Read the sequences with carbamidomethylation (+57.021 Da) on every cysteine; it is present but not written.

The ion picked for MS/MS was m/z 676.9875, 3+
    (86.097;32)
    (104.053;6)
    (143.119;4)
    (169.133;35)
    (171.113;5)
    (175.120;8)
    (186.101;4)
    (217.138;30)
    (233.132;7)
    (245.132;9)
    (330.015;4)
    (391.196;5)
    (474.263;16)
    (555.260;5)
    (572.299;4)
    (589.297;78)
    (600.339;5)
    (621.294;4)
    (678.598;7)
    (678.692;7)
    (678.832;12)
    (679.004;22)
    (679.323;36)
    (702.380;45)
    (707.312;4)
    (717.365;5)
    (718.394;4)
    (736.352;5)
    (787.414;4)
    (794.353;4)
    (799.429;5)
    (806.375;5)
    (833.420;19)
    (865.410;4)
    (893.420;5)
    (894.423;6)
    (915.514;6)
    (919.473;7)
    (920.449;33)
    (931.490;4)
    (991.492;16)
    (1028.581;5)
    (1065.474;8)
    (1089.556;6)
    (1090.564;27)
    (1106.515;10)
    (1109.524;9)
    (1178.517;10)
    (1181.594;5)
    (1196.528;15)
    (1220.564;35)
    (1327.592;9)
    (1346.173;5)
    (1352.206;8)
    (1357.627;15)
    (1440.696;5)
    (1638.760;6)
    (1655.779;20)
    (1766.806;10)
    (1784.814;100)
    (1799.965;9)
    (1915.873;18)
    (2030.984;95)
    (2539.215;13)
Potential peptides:
* LMEANLHNDASMIDEVAR - 99%
Elemental formula: C83H137N25O30S2
Observed mass: 2027.941 Da
Order taken from the database: A4-L6, E15-A17
Peak assignments: 175.12 y1; 474.26 y4; 589.30 y5; 702.38 y6; 833.42 y7; 920.45 y8; 991.49 y9; 1106.52 y10; 1220.56 y11; 1357.63 y12; 679.32 y12++; 1655.78 y15; 1784.81 y16; 1915.87 y17; 245.13 b2; 1109.52 b10; 555.26 b10++; 1196.53 b11; 1327.59 b12; 1638.76 y15-NH3; 1178.52 b11-H2O; 1766.81 b16-NH3; 217.14 a2; 143.12 int VA-CO; 171.11 int VA; 86.10 Imm-L/I; 104.05 Imm-M

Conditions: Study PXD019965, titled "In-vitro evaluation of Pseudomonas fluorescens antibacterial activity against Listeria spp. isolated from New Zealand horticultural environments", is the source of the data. The sample was sourced from Pseudomonas fluorescens. Conditions of this sample: material: cells; medium: BHI broth; time: 24 h growth; extract: whole-cell lysate, tryptic digest. Proteolytic enzyme: trypsin. Spectrometer: TripleTOF 6600.